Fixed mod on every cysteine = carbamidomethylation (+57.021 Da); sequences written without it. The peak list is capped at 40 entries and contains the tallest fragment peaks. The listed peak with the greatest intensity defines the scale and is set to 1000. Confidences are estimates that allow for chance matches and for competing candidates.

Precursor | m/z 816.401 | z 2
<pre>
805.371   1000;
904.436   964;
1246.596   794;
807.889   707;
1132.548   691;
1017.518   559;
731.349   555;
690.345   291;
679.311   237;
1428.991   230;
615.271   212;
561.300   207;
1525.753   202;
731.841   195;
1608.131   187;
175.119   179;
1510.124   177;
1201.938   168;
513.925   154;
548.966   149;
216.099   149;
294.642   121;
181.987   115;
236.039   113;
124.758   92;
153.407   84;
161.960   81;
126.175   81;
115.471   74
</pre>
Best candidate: IGSQNDLVDEEKER (99%)
Monoisotopic mass: 1630.7798 Da; Share of listed intensity explained: 75%; Bond coverage: 9 of 13; Species: Homo sapiens; Order not shown by the fragments: I1-G2, S3-Q4, E11-E13
Ions assigned:
175.119 → y1
561.300 → y4
690.345 → y5
805.371 → y6
904.436 → y7
1017.518 → y8
1132.548 → y9
1246.596 → y10
731.349 → y12^2
615.271 → b6
679.311 → y11-NH3^2
807.889 → p-NH3^2
216.099 → internal SQ

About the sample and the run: Sample origin: Homo sapiens. Ion dissociation was performed by HCD.